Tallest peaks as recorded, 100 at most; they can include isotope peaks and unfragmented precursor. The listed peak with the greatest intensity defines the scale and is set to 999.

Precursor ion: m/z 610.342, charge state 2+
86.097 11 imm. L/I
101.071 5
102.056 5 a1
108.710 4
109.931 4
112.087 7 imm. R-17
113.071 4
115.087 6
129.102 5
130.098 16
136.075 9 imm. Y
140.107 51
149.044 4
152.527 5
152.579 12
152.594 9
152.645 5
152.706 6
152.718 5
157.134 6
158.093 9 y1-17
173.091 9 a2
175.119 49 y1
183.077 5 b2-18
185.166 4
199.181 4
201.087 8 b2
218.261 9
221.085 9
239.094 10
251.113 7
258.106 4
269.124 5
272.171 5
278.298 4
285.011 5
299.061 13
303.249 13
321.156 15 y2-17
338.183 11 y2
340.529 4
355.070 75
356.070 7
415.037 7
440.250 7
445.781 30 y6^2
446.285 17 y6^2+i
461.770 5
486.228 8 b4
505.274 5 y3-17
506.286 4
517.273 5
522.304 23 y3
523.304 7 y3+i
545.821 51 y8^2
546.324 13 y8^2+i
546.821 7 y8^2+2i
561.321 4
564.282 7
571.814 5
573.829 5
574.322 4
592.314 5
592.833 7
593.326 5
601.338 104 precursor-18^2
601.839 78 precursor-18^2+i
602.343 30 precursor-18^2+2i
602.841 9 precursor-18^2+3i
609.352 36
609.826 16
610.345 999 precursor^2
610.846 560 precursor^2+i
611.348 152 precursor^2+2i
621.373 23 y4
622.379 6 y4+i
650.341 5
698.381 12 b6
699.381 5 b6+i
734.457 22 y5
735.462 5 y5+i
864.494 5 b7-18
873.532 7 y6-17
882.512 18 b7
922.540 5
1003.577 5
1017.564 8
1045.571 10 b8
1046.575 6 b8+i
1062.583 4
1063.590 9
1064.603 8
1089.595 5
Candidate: EAERLVK(prop)YR
Confidence: 0.90
Close rivals: -
Molecular formula: C54H90N16O16
Monoisotopic mass: 1218.6721 Da
Share of listed intensity explained: 83%
Backbone bonds with an ion: 8 of 8
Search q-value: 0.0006
Neutral mass: 1218.669 Da
Residues the ladder does not order: none

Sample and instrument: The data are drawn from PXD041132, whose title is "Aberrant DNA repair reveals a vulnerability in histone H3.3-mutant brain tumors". Sample: Homo sapiens. Recorded for this sample: strain: U2OS; material: cells (histone gel bands from total extract). Protein digestion was performed with trypsin. Precursors were fragmented using HCD; instrument: Q Exactive HF.